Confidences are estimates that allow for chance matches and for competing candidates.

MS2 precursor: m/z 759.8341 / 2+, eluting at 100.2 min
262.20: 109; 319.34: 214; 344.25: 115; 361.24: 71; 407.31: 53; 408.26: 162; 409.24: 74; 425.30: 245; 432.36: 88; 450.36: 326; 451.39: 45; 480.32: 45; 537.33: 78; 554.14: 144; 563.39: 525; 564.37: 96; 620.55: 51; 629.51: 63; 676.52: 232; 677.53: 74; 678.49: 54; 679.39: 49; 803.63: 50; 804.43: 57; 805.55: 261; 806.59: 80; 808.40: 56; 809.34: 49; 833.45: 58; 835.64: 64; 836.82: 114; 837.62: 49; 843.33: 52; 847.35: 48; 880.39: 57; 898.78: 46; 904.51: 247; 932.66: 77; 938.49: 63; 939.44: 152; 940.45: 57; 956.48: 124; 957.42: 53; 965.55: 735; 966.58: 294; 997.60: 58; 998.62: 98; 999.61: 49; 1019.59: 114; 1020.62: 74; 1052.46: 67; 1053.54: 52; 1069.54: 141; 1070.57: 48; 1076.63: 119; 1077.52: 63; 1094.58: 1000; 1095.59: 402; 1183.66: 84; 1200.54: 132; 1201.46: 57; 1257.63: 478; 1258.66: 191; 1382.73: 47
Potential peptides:
#1 M(+15.99)NYEC(+57.02)EILMTAK 99%
Formula: C63H103N15O22S3; Calculated monoisotopic mass: 1517.6564 Da; Mass error: -1.8 ppm; Share of listed intensity explained: 76%; Cleavages seen: 8 of 11; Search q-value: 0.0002; Source protein: Uncharacterized protein (B9G79_06935, A0A1Z3ND89); Location: 139-150; Precursor neutral mass: 1517.654 Da
Peak assignments:
262.20: 109 = b2; 319.34: 214 = y3; 344.25: 115 = n/a; 361.24: 71 = n/a; 407.31: 53 = b3-H2O; 408.26: 162 = b3-NH3; 409.24: 74 = n/a; 425.30: 245 = b3; 432.36: 88 = y4-H2O; 450.36: 326 = y4; 451.39: 45 = y4 iso1; 480.32: 45 = n/a; 537.33: 78 = b4-NH3; 554.14: 144 = n/a; 563.39: 525 = y5; 564.37: 96 = y5 iso1; 620.55: 51 = n/a; 629.51: 63 = y10++; 676.52: 232 = y6; 677.53: 74 = y6 iso1; 678.49: 54 = n/a; 679.39: 49 = n/a; 803.63: 50 = n/a; 804.43: 57 = n/a; 805.55: 261 = y7; 806.59: 80 = y7 iso1; 808.40: 56 = n/a; 809.34: 49 = n/a; 833.45: 58 = n/a; 835.64: 64 = n/a; 836.82: 114 = n/a; 837.62: 49 = n/a; 843.33: 52 = b6; 847.35: 48 = n/a; 880.39: 57 = n/a; 898.78: 46 = n/a; 904.51: 247 = n/a; 932.66: 77 = n/a; 938.49: 63 = b7-H2O; 939.44: 152 = b7-NH3; 940.45: 57 = b7-NH3 iso1; 956.48: 124 = b7; 957.42: 53 = b7 iso1; 965.55: 735 = y8; 966.58: 294 = y8 iso1; 997.60: 58 = n/a; 998.62: 98 = n/a; 999.61: 49 = n/a; 1019.59: 114 = n/a; 1020.62: 74 = n/a; 1052.46: 67 = b8-NH3; 1053.54: 52 = b8-NH3 iso1; 1069.54: 141 = b8; 1070.57: 48 = b8 iso1; 1076.63: 119 = y9-H2O; 1077.52: 63 = n/a; 1094.58: 1000 = y9; 1095.59: 402 = y9 iso1; 1183.66: 84 = n/a; 1200.54: 132 = b9; 1201.46: 57 = b9 iso1; 1257.63: 478 = y10; 1258.66: 191 = y10 iso1; 1382.73: 47 = n/a

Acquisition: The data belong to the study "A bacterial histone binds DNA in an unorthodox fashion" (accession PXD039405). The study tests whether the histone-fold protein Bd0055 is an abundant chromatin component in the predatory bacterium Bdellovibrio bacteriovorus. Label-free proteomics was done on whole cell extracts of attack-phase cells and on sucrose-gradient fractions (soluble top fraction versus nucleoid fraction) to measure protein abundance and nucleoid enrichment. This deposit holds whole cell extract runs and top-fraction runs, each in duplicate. Sample conditions: organism: Bdellovibrio bacteriovorus; material: cells; extract: sucrose gradient top fraction (soluble cytosolic proteins); method: LTQ Orbitrap Velos, CID, 120 min stepped gradient. Proteins were cut into peptides with trypsin. Acquired with CID fragmentation. Fragment tolerance: 0.5 m/z.